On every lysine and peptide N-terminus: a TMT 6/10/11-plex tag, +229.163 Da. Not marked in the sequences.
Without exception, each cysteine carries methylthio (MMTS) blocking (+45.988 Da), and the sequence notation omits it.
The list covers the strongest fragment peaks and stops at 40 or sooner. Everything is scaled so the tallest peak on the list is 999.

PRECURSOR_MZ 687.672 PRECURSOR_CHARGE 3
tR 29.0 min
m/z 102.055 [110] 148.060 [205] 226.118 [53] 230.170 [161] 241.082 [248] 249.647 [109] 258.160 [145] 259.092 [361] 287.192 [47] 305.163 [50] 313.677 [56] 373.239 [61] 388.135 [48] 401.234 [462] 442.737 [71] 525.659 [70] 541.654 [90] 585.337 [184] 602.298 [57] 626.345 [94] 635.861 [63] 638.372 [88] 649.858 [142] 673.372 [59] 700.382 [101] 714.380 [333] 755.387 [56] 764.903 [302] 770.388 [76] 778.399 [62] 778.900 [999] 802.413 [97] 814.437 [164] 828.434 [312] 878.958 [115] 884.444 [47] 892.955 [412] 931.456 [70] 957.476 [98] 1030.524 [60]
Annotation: immonium E = 102.055, y1 = 148.060, int(PQ) = 226.118, tag ion = 230.170, y2-H2O = 259.092, b1 = 287.192, a2 = 373.239, y3-H2O = 388.135, b2 = 401.234, b7++ = 585.337, b4 = 626.345, b8++ = 649.858, int(EGKQ(+0.98)) = 673.372, b9++ = 714.380, b5 = 755.387, b10-NH3++ = 770.388, b10++ = 778.900, b11++ = 828.434, b12-NH3++ = 884.444, b12++ = 892.955, b13++ = 957.476
Peptide: GNPQEGKQ(+0.98)EEVEEE
Posterior probability: 99%
Alternative assignments: -
Mods: deamidation on Q8
Monoisotopic mass: 2059.9952 Da
Share of listed intensity explained: 68%
Protein match: Choline transporter-like protein (Slc44a2, A0A1L1SU40)
Taxon: Mus musculus
Precursor neutral mass: 2059.994 Da

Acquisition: Species of origin: Mus musculus. Digestion: trypsin. Acquisition instrument: Orbitrap Fusion Lumos.